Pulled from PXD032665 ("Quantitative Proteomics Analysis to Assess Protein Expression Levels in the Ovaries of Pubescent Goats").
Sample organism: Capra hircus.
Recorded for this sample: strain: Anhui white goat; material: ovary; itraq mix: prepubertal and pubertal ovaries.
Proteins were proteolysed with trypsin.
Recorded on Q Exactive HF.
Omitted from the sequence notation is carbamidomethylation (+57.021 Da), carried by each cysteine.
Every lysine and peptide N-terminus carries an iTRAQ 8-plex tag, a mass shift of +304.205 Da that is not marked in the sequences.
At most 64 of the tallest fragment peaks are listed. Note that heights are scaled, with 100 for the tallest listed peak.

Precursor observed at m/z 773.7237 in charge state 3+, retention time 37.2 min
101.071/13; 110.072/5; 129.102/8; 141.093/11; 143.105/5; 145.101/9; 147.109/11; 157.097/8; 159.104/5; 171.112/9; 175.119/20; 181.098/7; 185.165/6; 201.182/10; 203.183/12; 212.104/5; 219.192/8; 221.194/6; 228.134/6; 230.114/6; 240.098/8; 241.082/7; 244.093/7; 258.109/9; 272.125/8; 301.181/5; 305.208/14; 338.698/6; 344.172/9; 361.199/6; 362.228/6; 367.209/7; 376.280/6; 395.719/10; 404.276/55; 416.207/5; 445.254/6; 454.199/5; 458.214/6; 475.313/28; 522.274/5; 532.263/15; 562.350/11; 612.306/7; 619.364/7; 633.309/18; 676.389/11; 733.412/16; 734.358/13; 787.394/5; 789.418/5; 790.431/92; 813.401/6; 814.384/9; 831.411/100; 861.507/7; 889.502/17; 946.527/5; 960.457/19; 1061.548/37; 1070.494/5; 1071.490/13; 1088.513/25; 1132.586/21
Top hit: VASGGGGVGDAVQEPTTGNWR
Match probability: 0.99
Competing matches: nothing close
Modified residues: only the fixed ones; Molecular formula: C91[13C]7H155N30[15N]O34; Cleavages seen: 19 of 20; Neutral mass: 2318.149 Da; Residues whose order the peaks leave open: G18-N19
Labelled peaks:
mz,ion
101.071,Imm-Q
129.102,int. GV-CO
157.097,int. GV
171.112,int. AV
175.119,y1+
228.134,int. VQ
230.114,int. QE-CO
240.098,int. QE-H2O
244.093,int. GDA
258.109,int. QE
272.125,int. VGD
344.172,y2-NH3+
361.199,y2+
376.280,a1+
404.276,b1+
416.207,y7++
458.214,y3-NH3+
475.313,b2+
532.263,y4+
562.350,b3+
619.364,b4+
633.309,y5+
676.389,b5+
733.412,b6+
734.358,y6+
790.431,b7+
813.401,y7-H2O+
814.384,y7-NH3+
831.411,y7+
861.507,a8+
889.502,b8+
946.527,b9+
960.457,y8+
1061.548,b10+
1070.494,y9-H2O+
1071.490,y9-NH3+
1088.513,y9+
1132.586,b11+